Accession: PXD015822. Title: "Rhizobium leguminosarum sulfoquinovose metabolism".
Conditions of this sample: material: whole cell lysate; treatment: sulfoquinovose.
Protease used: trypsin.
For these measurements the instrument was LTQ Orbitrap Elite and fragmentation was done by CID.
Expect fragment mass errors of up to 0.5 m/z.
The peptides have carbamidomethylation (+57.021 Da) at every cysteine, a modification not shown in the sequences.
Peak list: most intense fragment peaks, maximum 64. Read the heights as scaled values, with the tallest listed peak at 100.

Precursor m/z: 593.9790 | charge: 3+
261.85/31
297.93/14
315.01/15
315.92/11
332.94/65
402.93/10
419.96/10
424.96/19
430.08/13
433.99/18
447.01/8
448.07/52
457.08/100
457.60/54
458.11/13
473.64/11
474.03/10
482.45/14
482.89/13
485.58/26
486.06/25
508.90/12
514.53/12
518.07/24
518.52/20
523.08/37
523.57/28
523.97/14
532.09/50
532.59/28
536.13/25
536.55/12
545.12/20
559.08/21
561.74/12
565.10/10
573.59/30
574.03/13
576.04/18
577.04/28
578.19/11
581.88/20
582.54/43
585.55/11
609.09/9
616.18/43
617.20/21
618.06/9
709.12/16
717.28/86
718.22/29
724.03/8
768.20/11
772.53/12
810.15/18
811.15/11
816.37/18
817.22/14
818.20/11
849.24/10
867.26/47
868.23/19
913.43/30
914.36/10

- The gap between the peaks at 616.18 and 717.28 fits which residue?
  Spacing 101.10 -> threonine (T), residue mass 101.05.

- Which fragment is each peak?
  [(457.08, "y9++"), (482.89, "b9++"), (485.58, "y10++"), (532.09, "b10++"), (536.13, "y11++"), (545.12, "y5"), (582.54, "b11++"), (616.18, "y6"), (617.20, "y6 M+1"), (709.12, "b6"), (717.28, "y7"), (718.22, "y7 M+1"), (810.15, "b7"), (811.15, "b7 M+1"), (816.37, "y8"), (867.26, "b8"), (868.23, "b8 M+1"), (913.43, "y9"), (914.36, "y9 M+1")]

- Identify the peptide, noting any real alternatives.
  INHQSETGPVTAEVVAK
Probability: 99%
Lower-ranked matches: none close

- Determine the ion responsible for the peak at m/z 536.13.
  m/z 536.13, ion y11++, the last 11 residues (TGPVTAEVVAK), charge 2+.

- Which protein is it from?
  Acetolactate synthase (A4U53_03960, A0A179BMR1, Rhizobium leguminosarum), residues 137 to 153 (not unique: other genes encoding it, 6).

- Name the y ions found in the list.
  y5, y6, y7, y8, y9, y10 and y11.